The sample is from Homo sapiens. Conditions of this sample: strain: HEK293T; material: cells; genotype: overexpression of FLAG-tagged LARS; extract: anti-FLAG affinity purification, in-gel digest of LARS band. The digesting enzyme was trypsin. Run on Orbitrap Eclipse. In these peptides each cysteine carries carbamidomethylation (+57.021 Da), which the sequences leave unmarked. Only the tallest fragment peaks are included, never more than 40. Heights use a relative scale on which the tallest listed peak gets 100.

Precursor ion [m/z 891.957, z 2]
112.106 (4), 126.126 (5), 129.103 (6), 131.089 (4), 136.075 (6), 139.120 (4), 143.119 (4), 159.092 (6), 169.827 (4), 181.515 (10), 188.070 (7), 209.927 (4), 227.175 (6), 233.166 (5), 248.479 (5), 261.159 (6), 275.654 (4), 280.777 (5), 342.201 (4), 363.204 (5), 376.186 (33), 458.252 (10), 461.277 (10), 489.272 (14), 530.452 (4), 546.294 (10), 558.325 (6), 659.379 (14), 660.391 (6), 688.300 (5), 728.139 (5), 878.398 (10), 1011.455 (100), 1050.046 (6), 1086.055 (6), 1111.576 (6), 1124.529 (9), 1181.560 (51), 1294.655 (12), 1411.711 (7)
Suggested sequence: IFDLIGLPPEDDWPR (very strong, 99%)
Modified residues: none; Molecular formula: C84H123N19O24; Monoisotopic mass: 1781.8988 Da; Intensity explained: 67%; Species: Homo sapiens; Observed mass: 1781.899 Da
Peak annotations: immonium W (159.092), internal-LI (227.175), a2 (233.166), b2 (261.159), internal-DLI (342.201), b3 (376.186), y3 (458.252), a4 (461.277), b4 (489.272), b6 (659.379), y5 (688.300), y8 (1011.455), y9 (1124.529), y10 (1181.560), y11 (1294.655)